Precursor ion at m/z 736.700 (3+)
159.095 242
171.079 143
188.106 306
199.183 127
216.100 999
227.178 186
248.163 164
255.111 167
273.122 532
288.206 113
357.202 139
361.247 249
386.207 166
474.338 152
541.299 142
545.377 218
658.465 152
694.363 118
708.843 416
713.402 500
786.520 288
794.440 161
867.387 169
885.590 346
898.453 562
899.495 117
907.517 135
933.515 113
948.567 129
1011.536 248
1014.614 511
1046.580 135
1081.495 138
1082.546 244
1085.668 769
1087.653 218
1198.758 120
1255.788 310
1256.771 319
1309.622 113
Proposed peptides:
- AEHSVDIDVDIDWPIAEQR (toss-up)
Observed mass: 2207.078 Da
Ion assignments:
357.202  y(6)^2+
713.402  y(6)
867.387  b(8)
1081.495  b(10)

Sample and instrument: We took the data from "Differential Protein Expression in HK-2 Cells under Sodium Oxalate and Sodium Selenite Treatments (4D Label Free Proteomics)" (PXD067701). The biological source of the sample is Homo sapiens. The sample: strain: HK-2; material: cells; treatment: sodium oxalate. Proteins were subjected to digestion with trypsin. Mass spectrometer: Q Exactive. Fragmentation method: HCD.